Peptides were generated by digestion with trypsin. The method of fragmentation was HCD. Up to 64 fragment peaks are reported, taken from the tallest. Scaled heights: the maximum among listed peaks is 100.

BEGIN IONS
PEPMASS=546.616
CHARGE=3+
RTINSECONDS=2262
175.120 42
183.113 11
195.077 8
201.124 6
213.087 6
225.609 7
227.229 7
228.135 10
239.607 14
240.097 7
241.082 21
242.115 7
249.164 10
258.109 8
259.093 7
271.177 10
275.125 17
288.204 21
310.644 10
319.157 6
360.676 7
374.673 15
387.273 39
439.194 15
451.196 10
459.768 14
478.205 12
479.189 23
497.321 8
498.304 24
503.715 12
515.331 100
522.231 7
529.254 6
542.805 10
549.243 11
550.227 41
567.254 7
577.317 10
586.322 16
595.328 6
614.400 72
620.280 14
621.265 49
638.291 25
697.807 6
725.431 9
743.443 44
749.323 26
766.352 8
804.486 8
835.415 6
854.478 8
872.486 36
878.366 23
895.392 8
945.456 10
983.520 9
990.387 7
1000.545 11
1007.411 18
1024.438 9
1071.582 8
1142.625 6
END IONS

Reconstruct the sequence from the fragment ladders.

Precursor record: m/z 546.616 | charge 3+ | neutral mass 1636.826 Da.

y ions read from the C-terminal end; the starting point is water plus a proton (19.018):
y1 175.120: +156.102 = R
y2 288.204: +113.084 = L/I
y3 387.273: +99.069 = V
y4 515.331: +128.058 = Q
y5 614.400: +99.069 = V
y6 743.443: +129.043 = E
y7 872.486: +129.043 = E
y8 1000.545: +128.059 = Q
y9 1071.582: +71.037 = A
y10 1142.625: +71.043 = A
Intact peptide (MH+) less the final y ion: 495.21 = residues not identified by this step

From a start of one proton (1.007), the b ions read from the N-terminal end:
b2 258.109: +257.102 = a mass that would fit A + W, or E + Q
b? 567.254: +309.145 = residues not identified by this step
b? 638.291: +71.037 = A
b? 766.352: +128.061 = Q
b? 895.392: +129.040 = E
b? 1024.438: +129.046 = E

Between the cleavages of b 258.109 and y 1142.625, by the precursor mass: 238.11 = a mass that would fit H + T

What the steps support is (257.102 Da)(238.11 Da)AAQEEVQVLR; they leave the rest open. L = Leu or Ile.

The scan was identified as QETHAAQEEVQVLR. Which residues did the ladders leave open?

- QE: calculated 257.101, observed 257.102
- TH: calculated 238.107, observed 238.11
Peptide mass: 1636.817 Da (calculated).

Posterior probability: 99%
Annotation: 175.120 y1, 228.135 internal-VQ, 239.607 b4-H2O^2, 240.097 b2-H2O, 241.082 b2-NH3, 258.109 b2, 259.093 internal-EE, 271.177 y2-NH3, 275.125 b5-H2O^2, 288.204 y2, 310.644 b6-H2O^2, 374.673 b7-H2O^2, 387.273 y3, 439.194 b8-H2O^2, 478.205 b4-H2O, 479.189 b4-NH3, 497.321 y4-H2O, 498.304 y4-NH3, 503.715 b9-H2O^2, 515.331 y4, 549.243 b5-H2O, 550.227 b5-NH3, 567.254 b5, 614.400 y5, 620.280 b6-H2O, 621.265 b6-NH3, 638.291 b6, 725.431 y6-H2O, 743.443 y6, 749.323 b7-NH3, 766.352 b7, 854.478 y7-H2O, 872.486 y7, 878.366 b8-NH3, 895.392 b8, 983.520 y8-NH3, 1000.545 y8, 1007.411 b9-NH3, 1024.438 b9, 1071.582 y9, 1142.625 y10